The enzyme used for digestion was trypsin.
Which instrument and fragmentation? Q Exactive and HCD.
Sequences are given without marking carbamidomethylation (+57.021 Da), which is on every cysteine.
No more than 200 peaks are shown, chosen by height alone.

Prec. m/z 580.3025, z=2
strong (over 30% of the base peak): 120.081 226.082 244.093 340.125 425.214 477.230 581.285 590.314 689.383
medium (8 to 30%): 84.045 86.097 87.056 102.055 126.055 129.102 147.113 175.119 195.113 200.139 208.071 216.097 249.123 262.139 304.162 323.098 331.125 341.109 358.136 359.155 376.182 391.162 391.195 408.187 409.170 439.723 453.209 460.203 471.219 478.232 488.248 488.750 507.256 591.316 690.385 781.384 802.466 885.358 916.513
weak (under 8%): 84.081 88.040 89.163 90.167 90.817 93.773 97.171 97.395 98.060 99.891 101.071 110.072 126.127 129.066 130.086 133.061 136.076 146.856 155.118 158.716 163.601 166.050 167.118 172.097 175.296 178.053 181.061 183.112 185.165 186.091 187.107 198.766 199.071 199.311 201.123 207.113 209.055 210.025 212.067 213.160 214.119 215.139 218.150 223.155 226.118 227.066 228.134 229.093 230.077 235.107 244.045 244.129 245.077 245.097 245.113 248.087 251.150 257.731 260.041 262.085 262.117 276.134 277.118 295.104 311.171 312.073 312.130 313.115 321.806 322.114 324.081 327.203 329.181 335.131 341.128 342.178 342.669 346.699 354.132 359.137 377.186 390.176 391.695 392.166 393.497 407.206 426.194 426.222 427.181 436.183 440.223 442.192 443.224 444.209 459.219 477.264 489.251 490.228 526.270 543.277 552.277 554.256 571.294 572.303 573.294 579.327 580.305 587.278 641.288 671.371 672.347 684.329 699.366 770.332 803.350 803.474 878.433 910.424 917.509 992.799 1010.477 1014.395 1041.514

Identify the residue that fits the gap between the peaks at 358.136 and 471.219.
For a gap of 113.083, the match is leucine or isoleucine (L/I), with residue mass 113.084.

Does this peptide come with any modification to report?
The answer is no.

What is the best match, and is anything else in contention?
ENNIVITNDK, 99%

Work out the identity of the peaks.
Imm-E-H2O	84.045
Imm-K-NH3	84.081
Imm-L/I	86.097
Imm-N	87.056
Imm-D	88.040
a(1)	102.055
y(1)-H2O	129.102
y(1)-NH3	130.086
y(1)	147.113
int. IV-CO	185.165
int. NI-CO	200.139
int. IV	213.160
int. IT	215.139
a(2)	216.097
b(2)-H2O	226.082
b(2)-NH3	227.066
int. NI	228.134
int. NN	229.093
int. ND	230.077
b(2)	244.093
y(2)-H2O	244.129
b(2) isotope	245.097
y(2)-NH3	245.113
y(2)	262.139
int. ITN-H2O	311.171
int. TND-H2O	313.115
int. NIV	327.203
int. ITN	329.181
int. TND	331.125
b(3)-H2O	340.125
b(3)-NH3	341.109
b(3)-H2O isotope	341.128
int. NNI	342.178
b(3)	358.136
b(3) isotope	359.137
y(3)-NH3	359.155
y(3)	376.182
y(3) isotope	377.186
a(4)	443.224
int. ITND	444.209
b(4)-H2O	453.209
y(4)-H2O	459.219
y(4)-NH3	460.203
b(4)	471.219
y(4)	477.230
y(4) isotope	478.232
b(5)-H2O	552.277
prec-H2O++	571.294
y(5)-H2O	572.303
y(5)	590.314
y(5) isotope	591.316
y(6)-H2O	671.371
y(6)	689.383
y(6) isotope	690.385
y(7)	802.466
y(7) isotope	803.474
y(8)	916.513
y(8) isotope	917.509

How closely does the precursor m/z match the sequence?
With a calculated m/z of 580.3013, the error comes to +2.1 ppm.

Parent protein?
Heat shock protein 70 (PLOB_00036276, A0ABN8P3B1), residues 498 to 507.